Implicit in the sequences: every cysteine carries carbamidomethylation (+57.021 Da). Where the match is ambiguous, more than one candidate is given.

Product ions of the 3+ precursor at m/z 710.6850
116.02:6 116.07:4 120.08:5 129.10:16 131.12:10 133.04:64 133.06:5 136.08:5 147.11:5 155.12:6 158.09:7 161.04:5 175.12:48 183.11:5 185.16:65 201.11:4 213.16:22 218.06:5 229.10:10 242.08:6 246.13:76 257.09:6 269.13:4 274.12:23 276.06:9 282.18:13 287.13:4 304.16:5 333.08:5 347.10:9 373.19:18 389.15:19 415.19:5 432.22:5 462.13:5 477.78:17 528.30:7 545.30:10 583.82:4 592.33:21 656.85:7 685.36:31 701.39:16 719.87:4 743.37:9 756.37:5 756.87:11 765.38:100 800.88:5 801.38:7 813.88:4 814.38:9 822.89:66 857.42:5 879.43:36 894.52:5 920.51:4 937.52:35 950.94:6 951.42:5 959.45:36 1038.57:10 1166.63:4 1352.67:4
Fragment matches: {"133.04": "imm C(cam)", "158.09": "y_1-NH3", "175.12": "y_1", "185.16": "a_2", "213.16": "b_2", "218.06": "internal CG", "246.13": "internal LC-CO", "274.12": "internal LC", "276.06": "internal DC", "287.13": "y_2-NH3", "304.16": "y_2", "333.08": "internal DCG", "347.10": "internal CGE", "373.19": "b_3", "389.15": "internal CLD", "415.19": "y_3-NH3", "432.22": "y_3", "462.13": "internal DCGE", "477.78": "y_8++", "528.30": "y_9++", "545.30": "y_4", "583.82": "y_10-NH3++", "592.33": "y_10++", "656.85": "y_11++", "685.36": "y_12++", "701.39": "y_6", "756.37": "y_13-H2O++", "756.87": "y_13-NH3++", "765.38": "y_13++", "813.88": "y_14-H2O++", "814.38": "y_14-NH3++", "822.89": "y_14++", "879.43": "y_15++", "937.52": "y_8-NH3", "950.94": "y_16-NH3++", "959.45": "y_16++", "1038.57": "y_9-NH3", "1166.63": "y_10-NH3"}
Suggested sequence: VLCLDCGEQTPRGVLQER (0.99)
PTMs: only the fixed ones
Molecular formula: C87H148N28O30S2
Theoretical neutral mass: 2129.0358 Da
Mass error: -1.2 ppm
Matched intensity: 83%
Measured neutral mass: 2129.033 Da

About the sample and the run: Resource study generating reference LC-MS/MS spectra for synthetic tryptic peptides covering nearly all canonical human gene products. Peptide pools are measured with different fragmentation schemes; there are no biological conditions. Experimental condition: run type: standard. How were the ions fragmented? By HCD. These are synthetic peptides, not a digest.